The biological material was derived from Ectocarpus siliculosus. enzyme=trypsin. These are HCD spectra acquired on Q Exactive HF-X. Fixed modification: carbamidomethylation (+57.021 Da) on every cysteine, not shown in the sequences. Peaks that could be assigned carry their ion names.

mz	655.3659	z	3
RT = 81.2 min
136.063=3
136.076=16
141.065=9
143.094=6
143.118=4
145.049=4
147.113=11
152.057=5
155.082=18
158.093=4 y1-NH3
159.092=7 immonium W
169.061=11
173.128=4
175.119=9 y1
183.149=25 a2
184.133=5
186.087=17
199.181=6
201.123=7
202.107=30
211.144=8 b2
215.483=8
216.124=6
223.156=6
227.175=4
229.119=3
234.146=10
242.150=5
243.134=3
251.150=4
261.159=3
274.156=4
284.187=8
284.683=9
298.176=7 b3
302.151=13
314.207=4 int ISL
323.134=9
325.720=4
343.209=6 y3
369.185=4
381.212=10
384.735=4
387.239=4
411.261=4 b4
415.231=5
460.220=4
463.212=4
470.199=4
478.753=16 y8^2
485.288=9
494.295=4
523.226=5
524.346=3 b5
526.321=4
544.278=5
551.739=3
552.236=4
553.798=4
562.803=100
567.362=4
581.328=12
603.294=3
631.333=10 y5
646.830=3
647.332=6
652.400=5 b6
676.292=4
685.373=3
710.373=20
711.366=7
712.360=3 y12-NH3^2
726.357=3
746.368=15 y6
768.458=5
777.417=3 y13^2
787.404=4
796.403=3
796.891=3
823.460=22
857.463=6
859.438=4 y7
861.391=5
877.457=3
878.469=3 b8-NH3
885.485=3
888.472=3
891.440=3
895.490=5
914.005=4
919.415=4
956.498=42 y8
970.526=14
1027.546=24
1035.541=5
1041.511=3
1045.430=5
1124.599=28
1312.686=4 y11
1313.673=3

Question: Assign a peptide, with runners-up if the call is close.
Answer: PISLLQWGLPIDCKPAR
Est. probability: 99%

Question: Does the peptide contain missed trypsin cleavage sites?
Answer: Missed cleavages: none.

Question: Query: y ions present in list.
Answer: y1, y3, y5, y6, y7, y8, y11 and y13.

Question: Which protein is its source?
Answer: peptidylprolyl isomerase (CYN, D8LET7), residues 107 to 123.